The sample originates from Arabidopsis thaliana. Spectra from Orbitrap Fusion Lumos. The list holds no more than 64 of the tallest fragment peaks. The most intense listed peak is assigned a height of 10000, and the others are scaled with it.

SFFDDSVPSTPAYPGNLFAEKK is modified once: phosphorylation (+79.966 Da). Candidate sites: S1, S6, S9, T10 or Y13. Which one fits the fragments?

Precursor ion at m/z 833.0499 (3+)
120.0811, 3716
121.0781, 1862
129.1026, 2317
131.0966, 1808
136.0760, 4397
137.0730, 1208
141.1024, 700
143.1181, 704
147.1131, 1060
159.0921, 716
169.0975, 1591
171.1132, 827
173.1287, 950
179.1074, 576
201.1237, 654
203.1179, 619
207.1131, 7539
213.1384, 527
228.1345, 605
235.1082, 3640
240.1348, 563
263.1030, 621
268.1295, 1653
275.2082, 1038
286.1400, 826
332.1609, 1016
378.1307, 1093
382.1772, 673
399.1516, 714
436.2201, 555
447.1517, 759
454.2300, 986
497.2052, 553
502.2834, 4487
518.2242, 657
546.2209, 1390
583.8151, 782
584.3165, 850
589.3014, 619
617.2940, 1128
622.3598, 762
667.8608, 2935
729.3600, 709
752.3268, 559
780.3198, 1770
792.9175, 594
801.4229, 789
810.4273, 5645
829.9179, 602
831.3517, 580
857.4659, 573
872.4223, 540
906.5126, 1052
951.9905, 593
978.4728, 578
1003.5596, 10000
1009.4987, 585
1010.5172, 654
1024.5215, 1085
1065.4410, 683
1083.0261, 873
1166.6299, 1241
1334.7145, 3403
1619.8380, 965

The peptide is SFFDDS[Phospho]VPSTPAYPGNLFAEKK, with the modification on S6. Checked against y15++ at 810.4273 and y15 at 1619.8380: S6 fits, no fit for S9. A fit to y15++ at 810.4273 and y15 at 1619.8380 is obtained with S6 and not with T10. Looking at b2 at 235.1082, b3 at 382.1772 and b4 at 497.2052, the match is with S6, not with S1.

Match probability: 0.95
Ion assignments: Imm-F at 120.0811 | y1-H2O at 129.1026 | Imm-Y at 136.0760 | int PA-CO at 141.1024 | y1 at 147.1131 | int PA at 169.0975 | a2 at 207.1131 | int NL at 228.1345 | b2 at 235.1082 | int FD at 263.1030 | int PST-H2O at 268.1295 | y2 at 275.2082 | int PST at 286.1400 | int PAY at 332.1609 | int FDD at 378.1307 | b3 at 382.1772 | int PSTPA at 454.2300 | b4 at 497.2052 | y9++ at 502.2834 | y10++ at 583.8151 | y10++ 13C at 584.3165 | int PSTPAY at 617.2940 | y5 at 622.3598 | y12++ at 667.8608 | b7-H3PO4 at 780.3198 | y15-H2O++ at 801.4229 | y15++ at 810.4273 | y8 at 906.5126 | y18-H3PO4++ at 951.9905 | y9 at 1003.5596 | y19-H3PO4++ at 1009.4987 | y20-H3PO4++ at 1083.0261 | y10 at 1166.6299 | y12 at 1334.7145 | y15 at 1619.8380